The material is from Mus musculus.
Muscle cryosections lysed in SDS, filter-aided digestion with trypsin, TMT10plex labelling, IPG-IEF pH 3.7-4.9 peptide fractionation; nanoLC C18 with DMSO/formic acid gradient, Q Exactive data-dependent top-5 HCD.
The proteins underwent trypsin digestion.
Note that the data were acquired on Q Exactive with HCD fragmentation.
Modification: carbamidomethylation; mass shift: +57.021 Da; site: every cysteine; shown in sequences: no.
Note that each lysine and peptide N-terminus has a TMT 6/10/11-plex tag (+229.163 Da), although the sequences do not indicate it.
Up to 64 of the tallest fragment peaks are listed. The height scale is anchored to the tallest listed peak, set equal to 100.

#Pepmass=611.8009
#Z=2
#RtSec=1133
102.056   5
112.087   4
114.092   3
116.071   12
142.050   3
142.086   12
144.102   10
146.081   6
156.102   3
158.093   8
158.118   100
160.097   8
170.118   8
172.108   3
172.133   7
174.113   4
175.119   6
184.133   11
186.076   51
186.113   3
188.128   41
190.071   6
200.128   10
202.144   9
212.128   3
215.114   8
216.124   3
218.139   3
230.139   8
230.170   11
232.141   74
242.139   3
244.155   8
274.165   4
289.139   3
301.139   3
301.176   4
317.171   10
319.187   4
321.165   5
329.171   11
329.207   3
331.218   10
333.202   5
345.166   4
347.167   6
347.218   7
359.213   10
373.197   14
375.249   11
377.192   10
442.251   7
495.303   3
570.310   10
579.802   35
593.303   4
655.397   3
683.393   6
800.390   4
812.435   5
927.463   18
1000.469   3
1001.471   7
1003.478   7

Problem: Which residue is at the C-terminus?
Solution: Arginine (R).

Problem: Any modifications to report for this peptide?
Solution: Yes. Modification(s): oxidation on M2.

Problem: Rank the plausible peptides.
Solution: EM(ox)QLEDGR - very likely

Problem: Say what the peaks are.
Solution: y1 175.12 | y2 232.14 | y3 347.17 | b1 359.21 | y1-NH3 158.09 | y2-NH3 215.11 | y7-CH4SO 800.39 | b2-CH4SO 442.25 | b3-CH4SO 570.31 | b4-CH4SO 683.39 | b5-CH4SO 812.44 | b6-CH4SO 927.46 | a1 331.22 | precursor-CH4SO++ 579.80 | imm. E 102.06 | imm. R-NH3 112.09 | tag ion 230.17

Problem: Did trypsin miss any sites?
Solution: Zero missed sites.